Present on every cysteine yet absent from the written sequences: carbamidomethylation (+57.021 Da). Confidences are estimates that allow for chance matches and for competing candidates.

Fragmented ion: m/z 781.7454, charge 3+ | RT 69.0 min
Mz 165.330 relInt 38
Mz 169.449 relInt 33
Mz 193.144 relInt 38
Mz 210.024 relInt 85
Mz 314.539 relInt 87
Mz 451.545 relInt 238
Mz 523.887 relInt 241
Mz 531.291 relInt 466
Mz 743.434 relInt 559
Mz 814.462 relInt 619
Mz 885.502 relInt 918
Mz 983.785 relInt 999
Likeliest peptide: LAQVMLDATSAEDLAAVLEQVR
Confidence: low, 60%
Next best: none of these (low, 40%)
Ions assigned:
531.29: y4
743.43: y6
814.46: y7
885.50: y8

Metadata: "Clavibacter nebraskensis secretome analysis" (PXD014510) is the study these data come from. The analysed material came from Clavibacter nebraskensis NCPPB 2581. Sample conditions: material: bacterial secretome; strain: DOAB232 (weakly aggressive); medium: tomato xylem sap (non-host). Digestion protease: trypsin. The mass spectrometer used for acquisition was Q Exactive.